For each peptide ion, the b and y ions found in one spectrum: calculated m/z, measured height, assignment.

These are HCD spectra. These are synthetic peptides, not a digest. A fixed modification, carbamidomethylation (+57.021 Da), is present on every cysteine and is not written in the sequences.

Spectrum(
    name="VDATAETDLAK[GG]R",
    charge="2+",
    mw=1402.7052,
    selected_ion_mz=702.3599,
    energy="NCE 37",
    mz=np.array([175.12,215.10,286.14,387.19,409.23,417.26,458.22,488.29,601.38,716.40,817.45,946.50,1017.53,1118.58,1189.62,1304.64]),
    intensity=np.array([0.300,0.770,0.280,0.080,0.010,0.140,0.020,0.280,0.790,0.440,0.960,1.000,0.940,0.360,0.170,0.110]),
    assignment=["y1","b2","b3","b4","y6(2+)","y2","b5","y3","y4","y5","y6","y7","y8","y9","y10","y11"]
)

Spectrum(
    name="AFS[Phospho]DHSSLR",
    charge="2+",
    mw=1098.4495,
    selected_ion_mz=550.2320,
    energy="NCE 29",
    mz=np.array([175.12,219.11,288.20,300.17,357.68,375.24,441.18,462.27,599.33,714.35,881.35]),
    intensity=np.array([0.600,0.280,0.110,0.620,0.240,0.330,0.230,1.000,1.000,0.870,0.210]),
    assignment=["y1","b2","y2","y5(2+)","y6(2+)","y3","y7(2+)","y4","y5","y6","y7"]
)

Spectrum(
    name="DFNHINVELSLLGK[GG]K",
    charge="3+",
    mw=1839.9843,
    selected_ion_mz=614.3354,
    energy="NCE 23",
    mz=np.array([147.11,280.18,336.72,371.17,380.24,389.25,420.70,436.78,446.27,485.22,501.30,541.77,559.36,585.28,627.29,641.82,672.44,698.37,741.33,759.47,789.95,840.40,847.95,872.56,969.44,1082.53,1169.56,1282.64]),
    intensity=np.array([0.070,0.040,0.070,0.020,0.090,0.070,0.060,0.140,1.000,0.280,0.030,0.280,0.930,0.320,0.030,0.120,0.280,0.130,0.080,0.470,0.050,0.180,0.040,0.170,0.390,0.130,0.140,0.070]),
    assignment=["y1","y4(2+)","y5(2+)","b6(2+)","y6(2+)","y2","b7(2+)","y7(2+)","y3","b8(2+)","y8(2+)","b9(2+)","y4","b10(2+)","b5","b11(2+)","y5","b12(2+)","b6","y6","y13(2+)","b7","b14(2+)","y7","b8","b9","b10","b11"]
)

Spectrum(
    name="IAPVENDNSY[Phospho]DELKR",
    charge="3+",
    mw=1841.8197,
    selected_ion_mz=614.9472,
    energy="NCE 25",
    mz=np.array([185.13,552.74,667.27,731.80,781.33,829.86,865.38]),
    intensity=np.array([0.156,0.031,0.094,0.250,0.187,1.000,0.094]),
    assignment=["b2","y8(2+)","y10(2+)","y11(2+)","y12(2+)","y13(2+)","y14(2+)"]
)

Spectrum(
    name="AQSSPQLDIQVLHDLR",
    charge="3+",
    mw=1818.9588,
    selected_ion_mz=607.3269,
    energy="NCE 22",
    mz=np.array([200.10,287.14,288.20,374.17,403.23,497.30,540.29,611.35,653.37,723.91,766.89,767.42,810.94]),
    intensity=np.array([0.480,0.070,0.070,0.030,0.010,0.010,0.020,0.010,0.020,0.360,0.010,0.190,1.000]),
    assignment=["b2","b3","y2","b4","y3","y8(2+)","y4","y10(2+)","y5","y12(2+)","b14(2+)","y13(2+)","y14(2+)"]
)

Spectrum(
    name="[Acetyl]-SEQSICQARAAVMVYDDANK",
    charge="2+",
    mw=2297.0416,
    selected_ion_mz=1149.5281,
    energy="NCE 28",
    mz=np.array([147.11,261.16,332.19,387.15,447.22,474.18,562.25,587.27,622.79,672.32,725.31,824.38,955.42,956.46,1020.49,1085.01,1244.57,1343.64,1474.68,1573.75]),
    intensity=np.array([0.390,0.530,0.750,0.190,0.700,0.260,0.380,0.190,0.240,0.360,1.000,0.300,0.540,0.470,0.290,0.400,0.290,0.540,0.300,0.290]),
    assignment=["y1","y2","y3","b3","y4","b4","y5","b5","b11(2+)","b12(2+)","y6","y7","y8","y17(2+)","y18(2+)","y19(2+)","b11","b12","b13","b14"]
)

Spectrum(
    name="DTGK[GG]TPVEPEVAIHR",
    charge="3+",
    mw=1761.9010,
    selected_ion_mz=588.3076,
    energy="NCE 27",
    mz=np.array([175.12,217.08,248.65,298.19,312.18,357.67,407.21,411.24,425.26,471.73,475.76,496.30,516.24,573.82,584.78,595.37,617.29,624.34,634.31,714.34,724.41,726.37,745.41,773.92,813.41,821.46,824.44,942.45,950.51,1049.57,1146.63,1168.55,1247.67]),
    intensity=np.array([0.060,0.120,0.020,0.050,0.090,0.020,0.030,1.000,0.130,0.030,0.040,0.320,0.070,0.200,0.010,0.290,0.150,0.250,0.010,0.020,0.130,0.090,0.030,0.130,0.120,0.720,0.010,0.170,0.110,0.020,0.060,0.030,0.010]),
    assignment=["y1","b2","y4(2+)","y5(2+)","y2","b6(2+)","b7(2+)","y7(2+)","y3","b8(2+)","y8(2+)","y4","b4","y10(2+)","b10(2+)","y5","b5","y11(2+)","b11(2+)","b6","y6","b13(2+)","y12(2+)","y13(2+)","b7","y7","y14(2+)","b8","y8","y9","y10","b10","y11"]
)

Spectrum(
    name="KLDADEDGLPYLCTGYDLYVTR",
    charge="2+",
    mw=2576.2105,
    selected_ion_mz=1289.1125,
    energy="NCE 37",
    mz=np.array([175.12,242.19,276.17,357.21,375.24,428.25,538.30,543.28,651.38,672.32,766.41,787.35,844.37,957.45,986.49,1087.54,1247.57,1360.66,1620.77]),
    intensity=np.array([0.270,0.090,0.200,0.190,0.080,0.100,0.200,0.120,1.000,0.090,0.110,0.220,0.070,0.120,0.140,0.130,0.260,0.080,0.470]),
    assignment=["y1","b2","y2","b3","y3","b4","y4","b5","y5","b6","y6","b7","b8","b9","y8","y9","y10","y11","y13"]
)

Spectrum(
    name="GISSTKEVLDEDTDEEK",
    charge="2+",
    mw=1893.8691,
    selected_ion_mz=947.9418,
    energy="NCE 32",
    mz=np.array([147.11,171.11,258.14,276.16,405.20,446.22,520.22,574.32,621.27,703.36,725.33,736.30,775.86,802.43,819.37,862.89,865.34,915.51,919.43,980.37,1030.54,1093.45,1159.58,1192.52,1274.61,1321.56,1449.66,1490.69,1550.71,1619.73]),
    intensity=np.array([0.330,0.260,0.600,0.510,0.330,0.200,0.300,0.150,0.840,0.700,0.280,0.310,0.180,0.710,0.150,0.600,0.640,0.400,0.040,0.850,0.270,1.000,0.040,0.680,0.210,0.720,0.220,0.090,0.060,0.040]),
    assignment=["y1","b2","b3","y2","y3","b5","y4","b6","y5","b7","y12(2+)","y6","y13(2+)","b8","y14(2+)","y15(2+)","y7","b9","y16(2+)","y8","b10","y9","b11","y10","b12","y11","y12","b14","y13","b15"]
)

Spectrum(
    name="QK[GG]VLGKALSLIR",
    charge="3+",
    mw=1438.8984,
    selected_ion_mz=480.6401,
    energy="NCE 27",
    mz=np.array([175.12,288.20,301.21,336.72,371.20,384.74,400.77,401.29,420.26,429.28,470.27,476.80,485.82,488.32,535.36,583.36,601.40,640.38,656.43,672.44,768.47,839.51,857.56]),
    intensity=np.array([0.110,0.070,0.040,0.060,0.040,0.030,0.070,0.150,0.030,0.180,0.050,0.040,0.250,1.000,0.430,0.040,0.660,0.090,0.060,0.720,0.040,0.030,0.070]),
    assignment=["y1","y2","y5(2+)","y6(2+)","b2","b6(2+)","y7(2+)","y3","b7(2+)","y8(2+)","b3","b8(2+)","y9(2+)","y4","y10(2+)","b4","y5","b5","y11(2+)","y6","b6","b7","y8"]
)

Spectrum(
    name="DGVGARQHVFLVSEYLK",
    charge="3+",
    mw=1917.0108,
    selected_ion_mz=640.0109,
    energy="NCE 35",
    mz=np.array([147.11,173.06,260.20,272.12,329.15,411.20,423.26,460.74,534.27,552.30,556.28,590.81,617.85,639.33,640.35,681.87,683.86,684.34,738.40,748.39,759.92,795.44,821.40,823.95,829.92,851.49,873.49,920.47,998.56,1067.54,1097.62]),
    intensity=np.array([0.390,0.080,0.240,0.060,0.020,1.000,0.200,0.600,0.560,0.070,0.060,0.420,0.020,0.270,0.480,0.020,0.070,0.260,0.280,0.100,0.010,0.020,0.500,0.230,0.020,0.220,0.020,0.080,0.340,0.020,0.040]),
    assignment=["y1","b2","y2","b3","b4","b8(2+)","y3","b9(2+)","b10(2+)","y4","b6","b11(2+)","y10(2+)","y5","b12(2+)","y11(2+)","b13(2+)","b7","y6","b14(2+)","y12(2+)","y13(2+)","b8","y14(2+)","b15(2+)","y7","y15(2+)","b9","y8","b10","y9"]
)

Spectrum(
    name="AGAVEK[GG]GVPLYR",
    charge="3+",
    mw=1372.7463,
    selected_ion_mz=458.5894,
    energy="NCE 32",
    mz=np.array([129.07,175.12,200.10,274.66,299.17,338.18,428.21,451.27,548.32,647.39,670.35,704.41,727.37,826.44]),
    intensity=np.array([0.050,0.110,0.110,0.310,0.040,0.140,0.020,0.210,1.000,0.020,0.040,0.090,0.090,0.030]),
    assignment=["b2","y1","b3","y4(2+)","b4","y2","b5","y3","y4","y5","b6","y6","b7","b8"]
)

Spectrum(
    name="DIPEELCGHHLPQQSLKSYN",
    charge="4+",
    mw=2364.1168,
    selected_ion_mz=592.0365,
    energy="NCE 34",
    mz=np.array([133.06,229.12,296.12,383.16,434.54,484.25,511.25,526.23,532.77,589.31,624.34,699.83,711.37,713.01,754.88,834.90,839.43,891.44,955.96,1020.48,1064.54,1177.62]),
    intensity=np.array([1.000,0.737,0.168,0.063,0.021,0.021,0.358,0.021,0.516,0.074,0.242,0.042,0.368,0.526,0.074,0.074,0.126,0.074,0.105,0.084,0.284,0.032]),
    assignment=["y1","b2","y2","y3","b11(3+)","y8(2+)","y4","b9(2+)","y9(2+)","y10(2+)","y5","b12(2+)","y6","y18(3+)","y13(2+)","y14(2+)","y7","y15(2+)","y16(2+)","y17(2+)","y9","y10"]
)